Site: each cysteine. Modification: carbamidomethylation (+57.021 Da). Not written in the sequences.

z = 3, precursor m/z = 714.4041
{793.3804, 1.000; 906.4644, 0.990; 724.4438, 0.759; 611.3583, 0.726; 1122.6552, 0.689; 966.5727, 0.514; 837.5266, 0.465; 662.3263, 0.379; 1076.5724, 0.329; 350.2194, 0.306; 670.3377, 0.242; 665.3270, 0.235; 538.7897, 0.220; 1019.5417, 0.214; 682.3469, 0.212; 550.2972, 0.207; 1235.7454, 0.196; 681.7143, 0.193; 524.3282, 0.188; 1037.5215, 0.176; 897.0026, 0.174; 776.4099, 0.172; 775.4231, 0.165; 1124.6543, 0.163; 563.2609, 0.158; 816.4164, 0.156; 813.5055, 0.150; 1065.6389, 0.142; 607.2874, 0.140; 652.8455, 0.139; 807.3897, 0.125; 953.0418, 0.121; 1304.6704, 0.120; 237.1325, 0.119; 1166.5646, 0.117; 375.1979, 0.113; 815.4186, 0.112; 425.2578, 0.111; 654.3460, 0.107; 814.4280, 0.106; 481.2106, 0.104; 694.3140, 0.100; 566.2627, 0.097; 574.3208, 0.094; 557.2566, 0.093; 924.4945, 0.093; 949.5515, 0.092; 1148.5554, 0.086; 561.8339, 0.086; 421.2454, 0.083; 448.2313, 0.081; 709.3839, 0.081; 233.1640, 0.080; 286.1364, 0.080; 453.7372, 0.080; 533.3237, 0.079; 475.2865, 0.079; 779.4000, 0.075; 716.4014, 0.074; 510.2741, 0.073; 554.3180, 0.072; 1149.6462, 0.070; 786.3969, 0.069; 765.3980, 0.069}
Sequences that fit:
1) VHIAEDQLIGVELLSVLHR (very high)
Mods: none; Formula: C96H161N27O28; Theoretical neutral mass: 2140.2004 Da; Precursor mass error: -4.7 ppm; Matched intensity: 65%; Neutral mass: 2140.190 Da
Marked peaks: 793.3804 b7; 906.4644 b8; 724.4438 y6; 611.3583 y5; 1122.6552 y10; 966.5727 y8; 837.5266 y7; 1076.5724 b10; 350.2194 b3; 665.3270 b6; 538.7897 b10++; 1019.5417 b9; 550.2972 b5; 1235.7454 y11; 524.3282 y4; 1065.6389 y9; 652.8455 b12++; 953.0418 y17++; 1304.6704 b12; 237.1325 b2; 425.2578 y3; 949.5515 y8-NH3; 561.8339 y10++; 709.3839 b13++; 286.1364 internal GVE; 453.7372 b8++; 533.3237 y9++; 510.2741 b9++

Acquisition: The specimen is from Homo sapiens. Conditions of this sample: material: esophagogastric junction tissue. Peptides were generated by digestion with trypsin. What were the spectra measured on? autoflex.